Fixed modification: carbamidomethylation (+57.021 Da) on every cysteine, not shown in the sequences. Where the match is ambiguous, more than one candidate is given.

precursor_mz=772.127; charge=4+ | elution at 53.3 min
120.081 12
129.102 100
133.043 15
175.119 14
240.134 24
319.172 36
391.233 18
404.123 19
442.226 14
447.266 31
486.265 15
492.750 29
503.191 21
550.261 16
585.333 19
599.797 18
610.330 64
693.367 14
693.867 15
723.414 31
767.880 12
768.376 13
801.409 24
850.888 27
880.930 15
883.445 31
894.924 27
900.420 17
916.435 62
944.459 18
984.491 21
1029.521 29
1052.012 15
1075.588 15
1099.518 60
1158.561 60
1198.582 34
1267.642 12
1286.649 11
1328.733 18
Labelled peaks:
m/z 133.043: immonium C(cam)
m/z 175.119: y1
m/z 319.172: y3
m/z 404.123: int(CNE)
m/z 442.226: y7++
m/z 447.266: y4
m/z 486.265: b4
m/z 492.750: y8++
m/z 503.191: int(VCNE)
m/z 550.261: y9++
m/z 585.333: b5
m/z 599.797: y10++
m/z 610.330: y5
m/z 693.367: b12++
m/z 693.867: b12++ iso1
m/z 723.414: y6
m/z 801.409: b7
m/z 850.888: y14++
m/z 883.445: y7
m/z 894.924: b15++
m/z 900.420: y15++
m/z 916.435: b8
m/z 944.459: b16++
m/z 984.491: y8
m/z 1029.521: b9
m/z 1099.518: y9
m/z 1158.561: b10
m/z 1198.582: y10
m/z 1286.649: b11
Sequence: SRLEVTDDLEKVCNEVVDTCLYKGSR
Confidence: 99%
Elemental formula: C128H213N37O47S2 | Calculated monoisotopic mass: 3084.4856 Da | Matched intensity: 76% | Neutral mass: 3084.479 Da | Order not shown by the fragments: S1-E4, T6-D7, C13-E15, G24-S25

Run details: The sample was obtained from Homo sapiens. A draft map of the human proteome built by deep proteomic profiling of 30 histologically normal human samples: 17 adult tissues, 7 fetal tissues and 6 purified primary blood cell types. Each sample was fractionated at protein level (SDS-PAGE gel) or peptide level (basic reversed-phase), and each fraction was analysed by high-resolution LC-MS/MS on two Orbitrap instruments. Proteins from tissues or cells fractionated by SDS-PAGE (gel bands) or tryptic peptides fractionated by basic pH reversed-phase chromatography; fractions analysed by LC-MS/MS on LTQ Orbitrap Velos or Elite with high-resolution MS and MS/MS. Sample conditions: clinical group: histologically normal; time: fetal; material: testis; extract: basic reversed-phase peptide fractionation; method: basic reversed-phase fractionation, LTQ Orbitrap Elite; fraction: 03. Proteins were subjected to digestion with trypsin. Fragment ions were generated by HCD.